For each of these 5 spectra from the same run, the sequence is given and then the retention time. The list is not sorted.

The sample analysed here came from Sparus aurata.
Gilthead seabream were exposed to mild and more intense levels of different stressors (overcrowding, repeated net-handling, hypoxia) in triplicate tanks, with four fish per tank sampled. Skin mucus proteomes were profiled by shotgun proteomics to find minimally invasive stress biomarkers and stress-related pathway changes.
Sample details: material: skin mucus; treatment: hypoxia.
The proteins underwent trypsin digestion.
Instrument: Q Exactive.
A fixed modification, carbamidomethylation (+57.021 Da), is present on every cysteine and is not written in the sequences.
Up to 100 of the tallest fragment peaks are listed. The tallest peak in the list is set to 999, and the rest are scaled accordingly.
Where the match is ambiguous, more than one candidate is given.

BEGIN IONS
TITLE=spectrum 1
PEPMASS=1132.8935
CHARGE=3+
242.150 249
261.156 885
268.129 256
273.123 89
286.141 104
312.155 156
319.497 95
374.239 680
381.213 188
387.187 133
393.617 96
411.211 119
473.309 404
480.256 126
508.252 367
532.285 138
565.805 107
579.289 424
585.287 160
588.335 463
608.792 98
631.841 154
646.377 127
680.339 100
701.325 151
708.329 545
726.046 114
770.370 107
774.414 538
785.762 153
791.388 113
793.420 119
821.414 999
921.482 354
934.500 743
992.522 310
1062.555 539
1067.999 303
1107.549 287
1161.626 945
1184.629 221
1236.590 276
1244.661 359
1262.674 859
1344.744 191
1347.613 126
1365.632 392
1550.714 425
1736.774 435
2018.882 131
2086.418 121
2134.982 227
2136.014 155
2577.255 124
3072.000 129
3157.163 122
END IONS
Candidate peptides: {"GAEHLAELLQVTPTSLGEGQEEDAFWDVLGGK": 0.99}
Interpreted peaks: LQ internal at 242.150, y_3 at 261.156, PTS-H2O internal at 268.129, PTS internal at 286.141, y_4 at 374.239, TPTS internal at 387.187, b_8++ at 411.211, y_5 at 473.309, a_5 at 480.256, b_5 at 508.252, b_6 at 579.289, PTSLGE internal at 585.287, y_6 at 588.335, b_12++ at 631.841, a_7 at 680.339, b_7 at 708.329, y_7 at 774.414, a_8 at 793.420, b_8 at 821.414, y_8 at 921.482, b_9 at 934.500, y_9 at 992.522, b_10 at 1062.555, y_20++ at 1067.999, y_10 at 1107.549, b_11 at 1161.626, y_11 at 1236.590, b_12-H2O at 1244.661, b_12 at 1262.674, y_12-H2O at 1347.613, y_12 at 1365.632, y_14 at 1550.714, y_16 at 1736.774, y_20 at 2134.982
RT (min): 145.3

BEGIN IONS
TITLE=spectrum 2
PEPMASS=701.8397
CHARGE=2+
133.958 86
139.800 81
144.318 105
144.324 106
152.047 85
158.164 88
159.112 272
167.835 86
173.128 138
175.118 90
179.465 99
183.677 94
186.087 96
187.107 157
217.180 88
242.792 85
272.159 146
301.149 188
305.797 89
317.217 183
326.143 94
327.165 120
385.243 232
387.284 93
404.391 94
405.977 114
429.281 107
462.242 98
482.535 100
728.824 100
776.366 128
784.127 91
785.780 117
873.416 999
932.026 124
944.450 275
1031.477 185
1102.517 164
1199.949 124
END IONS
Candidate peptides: {"SVNASAPGQETWR": 0.99}
Interpreted peaks: a_2 at 159.112, y_1 at 175.118, NA internal at 186.087, b_2 at 187.107, b_3 at 301.149, ASAP internal at 327.165, y_3 at 462.242, y_6 at 776.366, y_7 at 873.416, y_8 at 944.450, y_9 at 1031.477, y_10 at 1102.517
RT (min): 36.6

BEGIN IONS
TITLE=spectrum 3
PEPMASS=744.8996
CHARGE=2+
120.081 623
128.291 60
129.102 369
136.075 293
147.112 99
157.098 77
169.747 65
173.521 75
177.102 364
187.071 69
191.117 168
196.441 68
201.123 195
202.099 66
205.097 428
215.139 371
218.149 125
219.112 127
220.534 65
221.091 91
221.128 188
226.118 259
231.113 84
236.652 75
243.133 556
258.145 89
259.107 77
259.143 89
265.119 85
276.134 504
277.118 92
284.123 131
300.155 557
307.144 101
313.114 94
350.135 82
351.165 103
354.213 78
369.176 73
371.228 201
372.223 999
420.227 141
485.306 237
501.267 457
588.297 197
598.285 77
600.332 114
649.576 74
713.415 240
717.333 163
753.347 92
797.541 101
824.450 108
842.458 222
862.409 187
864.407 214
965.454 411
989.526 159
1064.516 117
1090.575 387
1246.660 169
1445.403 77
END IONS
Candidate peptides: {"LEGVTFEIDLPQK": 0.99}
Interpreted peaks: imm. F at 120.081, y_1-H2O at 129.102, y_1 at 147.112, GV internal at 157.098, EG internal at 187.071, VT internal at 201.123, a_2 at 215.139, PQ internal at 226.118, b_2 at 243.133, y_2-NH3 at 258.145, FE-H2O internal at 259.107, FE internal at 277.118, b_3 at 300.155, y_3-H2O at 354.213, y_3 at 372.223, y_4 at 485.306, y_5 at 600.332, y_6 at 713.415, y_7-H2O at 824.450, y_7 at 842.458, y_8 at 989.526, y_9 at 1090.575, y_11 at 1246.660
RT (min): 109.6

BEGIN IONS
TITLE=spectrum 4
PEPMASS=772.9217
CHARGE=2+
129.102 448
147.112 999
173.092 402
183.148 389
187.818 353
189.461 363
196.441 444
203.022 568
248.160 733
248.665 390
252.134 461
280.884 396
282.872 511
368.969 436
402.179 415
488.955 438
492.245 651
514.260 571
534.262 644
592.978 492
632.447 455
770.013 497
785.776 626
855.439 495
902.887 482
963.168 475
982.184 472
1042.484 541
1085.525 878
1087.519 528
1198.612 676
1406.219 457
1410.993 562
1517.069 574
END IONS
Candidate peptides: {"ERLDLPMTEIVTK": 0.98}
Interpreted peaks: y_1-H2O at 129.102, y_1 at 147.112, y_2 at 248.160, b_4 at 514.260, b_9-H2O++ at 534.262, b_7 at 855.439, b_9 at 1085.525, b_10 at 1198.612
RT (min): 86.3

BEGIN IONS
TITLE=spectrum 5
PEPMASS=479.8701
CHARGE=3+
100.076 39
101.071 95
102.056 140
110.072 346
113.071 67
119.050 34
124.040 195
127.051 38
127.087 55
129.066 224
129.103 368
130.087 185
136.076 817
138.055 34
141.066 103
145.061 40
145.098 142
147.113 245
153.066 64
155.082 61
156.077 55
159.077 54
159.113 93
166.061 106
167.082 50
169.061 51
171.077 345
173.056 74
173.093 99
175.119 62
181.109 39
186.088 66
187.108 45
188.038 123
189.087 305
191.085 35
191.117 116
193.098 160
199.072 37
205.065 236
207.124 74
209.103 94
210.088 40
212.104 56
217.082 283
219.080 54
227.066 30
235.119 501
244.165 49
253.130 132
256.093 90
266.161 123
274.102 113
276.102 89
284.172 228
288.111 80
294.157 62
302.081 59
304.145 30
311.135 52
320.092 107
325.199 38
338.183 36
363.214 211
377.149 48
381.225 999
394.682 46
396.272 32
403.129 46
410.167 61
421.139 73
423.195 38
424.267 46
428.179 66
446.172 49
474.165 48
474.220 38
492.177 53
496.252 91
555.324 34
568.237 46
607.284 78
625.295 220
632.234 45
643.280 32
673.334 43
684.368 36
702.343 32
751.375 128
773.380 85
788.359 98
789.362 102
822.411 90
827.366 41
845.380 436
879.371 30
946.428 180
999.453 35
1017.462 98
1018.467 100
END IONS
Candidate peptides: {"TDGM(+15.99)ATGYEDPHK": 0.99}
Interpreted peaks: imm. E at 102.056, imm. H at 110.072, y_1-H2O at 129.103, y_1-NH3 at 130.087, imm. Y at 136.076, TG-H2O internal at 141.066, DG-CO internal at 145.061, AT-CO internal at 145.098, y_1 at 147.113, AT-H2O internal at 155.082, TG internal at 159.077, DG internal at 173.056, AT internal at 173.093, a_2 at 189.087, M(+15.99)A-CO internal at 191.085, y_3++ at 191.117, b_2-H2O at 199.072, GM(+15.99) internal at 205.065, PH-CO internal at 207.124, b_2 at 217.082, M(+15.99)A internal at 219.080, PH internal at 235.119, b_3-H2O at 256.093, y_2-H2O at 266.161, b_3 at 274.102, GM(+15.99)A internal at 276.102, y_2 at 284.172, y_5-H2O++ at 304.145, DGM(+15.99) internal at 320.092, y_3-H2O at 363.214, GM(+15.99)AT internal at 377.149, y_3 at 381.225, y_6++ at 394.682, b_4-H2O at 403.129, b_4 at 421.139, y_7++ at 423.195, b_5-CH4SO at 428.179, b_5-H2O at 474.165, b_5 at 492.177, y_4 at 496.252, y_5-H2O at 607.284, y_5 at 625.295, b_7-H2O at 632.234, y_6 at 788.359, y_7-H2O at 827.366, y_7 at 845.380, y_8 at 946.428, y_9-H2O at 999.453, y_9 at 1017.462, y_9 M+1 at 1018.467
RT (min): 19.0